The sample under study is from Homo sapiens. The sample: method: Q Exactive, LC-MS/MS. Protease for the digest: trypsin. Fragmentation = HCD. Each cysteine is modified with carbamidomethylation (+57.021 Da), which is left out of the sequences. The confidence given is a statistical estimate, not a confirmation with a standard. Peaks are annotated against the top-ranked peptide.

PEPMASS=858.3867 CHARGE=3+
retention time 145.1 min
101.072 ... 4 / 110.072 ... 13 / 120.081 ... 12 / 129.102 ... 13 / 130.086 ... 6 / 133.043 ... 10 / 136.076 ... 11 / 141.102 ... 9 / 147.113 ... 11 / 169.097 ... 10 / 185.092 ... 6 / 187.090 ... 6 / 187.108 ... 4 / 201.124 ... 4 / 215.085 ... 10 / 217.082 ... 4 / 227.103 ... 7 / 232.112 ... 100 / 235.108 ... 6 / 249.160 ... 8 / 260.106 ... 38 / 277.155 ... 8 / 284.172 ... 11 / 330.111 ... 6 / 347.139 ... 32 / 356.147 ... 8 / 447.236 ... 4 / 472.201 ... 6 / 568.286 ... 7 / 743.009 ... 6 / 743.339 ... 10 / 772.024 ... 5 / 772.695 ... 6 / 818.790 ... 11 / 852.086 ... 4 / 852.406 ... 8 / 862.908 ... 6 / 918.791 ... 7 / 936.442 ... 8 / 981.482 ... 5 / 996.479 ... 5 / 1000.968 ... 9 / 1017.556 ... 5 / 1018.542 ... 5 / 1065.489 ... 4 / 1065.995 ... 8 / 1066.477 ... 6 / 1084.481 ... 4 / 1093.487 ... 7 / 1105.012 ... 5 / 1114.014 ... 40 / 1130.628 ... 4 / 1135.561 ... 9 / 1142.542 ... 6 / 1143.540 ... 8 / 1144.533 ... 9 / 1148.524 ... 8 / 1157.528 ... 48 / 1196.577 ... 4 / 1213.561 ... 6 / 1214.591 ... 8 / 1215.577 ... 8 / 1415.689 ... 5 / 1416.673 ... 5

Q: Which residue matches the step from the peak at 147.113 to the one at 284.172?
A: The gap amounts to 137.059; the matching residue is histidine (H) at residue mass 137.059.

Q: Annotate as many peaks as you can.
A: [(101.072, "Q immonium"), (110.072, "H immonium"), (120.081, "F immonium"), (129.102, "y1-H2O"), (130.086, "y1-NH3"), (133.043, "a1"), (136.076, "Y immonium"), (147.113, "y1"), (169.097, "int VS-H2O"), (185.092, "int SP"), (187.108, "int VS"), (227.103, "int PE"), (232.112, "a2"), (260.106, "b2"), (284.172, "y2"), (347.139, "b3"), (356.147, "int PEE"), (447.236, "y3"), (568.286, "y8++"), (743.009, "y17+++"), (743.339, "y17+++ M+1"), (772.024, "y18+++"), (862.908, "y13++"), (936.442, "y14++"), (1000.968, "y15++"), (1065.489, "y16++"), (1065.995, "y16++ M+1"), (1105.012, "y17-H2O++"), (1114.014, "y17++"), (1135.561, "y8"), (1148.524, "y18-H2O++"), (1157.528, "y18++")]

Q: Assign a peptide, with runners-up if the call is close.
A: CVSPEEFTEIMN[+0.9840]QREQFYHK, probability 0.98